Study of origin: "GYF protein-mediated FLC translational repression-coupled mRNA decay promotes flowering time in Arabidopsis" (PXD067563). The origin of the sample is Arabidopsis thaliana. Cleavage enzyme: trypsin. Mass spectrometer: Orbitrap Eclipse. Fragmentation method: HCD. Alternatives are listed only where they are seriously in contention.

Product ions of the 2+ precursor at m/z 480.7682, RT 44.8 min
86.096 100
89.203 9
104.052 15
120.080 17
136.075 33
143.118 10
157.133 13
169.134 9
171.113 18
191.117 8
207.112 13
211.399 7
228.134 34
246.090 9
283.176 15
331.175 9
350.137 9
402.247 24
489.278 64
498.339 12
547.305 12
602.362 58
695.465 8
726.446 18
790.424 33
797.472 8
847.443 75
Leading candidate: LGGMLSGLGR, high, 99%
Chemical formula: C40H73N13O12S; Calculated monoisotopic mass: 959.5222 Da; Precursor mass error: -0.4 ppm; Explained intensity: 69%; Bonds covered: 6 of 9; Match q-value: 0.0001
Assigned peaks: 86.096: Imm-L/I | 104.052: Imm-M | 143.118: a2 | 171.113: b2 | 228.134: b3 | 246.090: internal-GGM | 402.247: y4 | 489.278: y5 | 602.362: y6 | 790.424: y8 | 847.443: y9